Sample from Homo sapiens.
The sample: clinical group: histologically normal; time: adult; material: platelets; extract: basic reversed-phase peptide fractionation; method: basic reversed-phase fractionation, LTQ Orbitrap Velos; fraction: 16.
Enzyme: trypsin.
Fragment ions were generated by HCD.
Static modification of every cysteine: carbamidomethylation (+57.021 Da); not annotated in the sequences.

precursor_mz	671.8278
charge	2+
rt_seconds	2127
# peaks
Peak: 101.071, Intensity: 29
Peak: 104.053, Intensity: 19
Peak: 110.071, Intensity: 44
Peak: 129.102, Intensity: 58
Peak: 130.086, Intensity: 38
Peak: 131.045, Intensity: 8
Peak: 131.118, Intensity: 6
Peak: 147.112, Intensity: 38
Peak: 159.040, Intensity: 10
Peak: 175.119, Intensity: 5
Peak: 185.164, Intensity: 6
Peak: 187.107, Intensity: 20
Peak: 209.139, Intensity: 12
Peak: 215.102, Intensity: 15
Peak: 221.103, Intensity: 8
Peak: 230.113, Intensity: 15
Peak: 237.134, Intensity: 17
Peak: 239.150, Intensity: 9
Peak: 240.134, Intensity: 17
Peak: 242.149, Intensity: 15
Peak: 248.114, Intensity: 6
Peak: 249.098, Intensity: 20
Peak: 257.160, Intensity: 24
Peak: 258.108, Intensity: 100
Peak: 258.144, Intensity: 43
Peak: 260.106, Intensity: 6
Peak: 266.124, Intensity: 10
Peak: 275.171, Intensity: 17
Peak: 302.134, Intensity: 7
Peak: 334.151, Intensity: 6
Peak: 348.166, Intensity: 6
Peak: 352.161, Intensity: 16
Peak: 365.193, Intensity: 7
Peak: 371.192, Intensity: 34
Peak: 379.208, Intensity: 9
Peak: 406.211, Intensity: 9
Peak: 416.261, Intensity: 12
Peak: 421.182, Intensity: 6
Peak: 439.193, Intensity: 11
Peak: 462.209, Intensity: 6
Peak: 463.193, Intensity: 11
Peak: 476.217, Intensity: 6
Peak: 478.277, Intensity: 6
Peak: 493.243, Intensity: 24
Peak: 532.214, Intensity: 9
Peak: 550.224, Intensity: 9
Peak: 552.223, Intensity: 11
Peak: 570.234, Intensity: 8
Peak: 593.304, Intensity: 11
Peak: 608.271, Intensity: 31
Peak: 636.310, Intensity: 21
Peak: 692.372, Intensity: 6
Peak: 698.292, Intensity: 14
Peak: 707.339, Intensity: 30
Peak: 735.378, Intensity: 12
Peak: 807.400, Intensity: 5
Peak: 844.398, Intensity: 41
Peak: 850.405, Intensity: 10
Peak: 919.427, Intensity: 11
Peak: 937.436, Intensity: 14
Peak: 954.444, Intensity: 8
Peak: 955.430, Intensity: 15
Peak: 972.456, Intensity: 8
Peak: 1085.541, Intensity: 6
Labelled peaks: 147.112 -> y1 +K | 275.171 -> y2 +Q | 406.211 -> y3 +M | 493.243 -> y4 +S | 608.271 -> y5 +D | 707.339 -> y6 +V | 844.398 -> y7 +H | 972.456 -> y8 +Q | 1085.541 -> y9 +L | 159.040 -> b1 +[Carbamyl]-D | 258.108 -> b2 +V | 371.192 -> b3 +L | 636.310 -> b5 +QH | 735.378 -> b6 +V | 850.405 -> b7 +D | 937.436 -> b8 +S | 129.102 -> y1-H2O | 130.086 -> y1-NH3 | 257.160 -> y2-H2O | 258.144 -> y2-NH3 | 476.217 -> y4-NH3 | 954.444 -> y8-H2O | 955.430 -> y8-NH3 | 919.427 -> b8-H2O | 131.045 -> a1 | 230.113 -> a2 | 187.107 -> int. VD-CO | 209.139 -> int. HV-CO | 215.102 -> int. VD | 237.134 -> int. HV | 242.149 -> int. LQ | 260.106 -> int. MQ | 266.124 -> int. QH | 302.134 -> int. VDS | 352.161 -> int. HVD | 365.193 -> int. QHV | 379.208 -> int. LQH | 439.193 -> int. HVDS | 478.277 -> int. VLQH | 101.071 -> imm. Q | 104.053 -> imm. M | 110.071 -> imm. H
Candidate: [Carbamyl]-DVLQHVDSMQK (0.99)
Mods: carbamylation on the N-terminus
Chemical formula: C55H91N17O20S
Precursor error: +4.7 ppm
Backbone bonds with an ion: 10 of 10
Source protein: Monoglyceride lipase (MGLL, Q99685)
Position in protein: 99-109
Organism: Homo sapiens
Order not fixed by the main ion series: none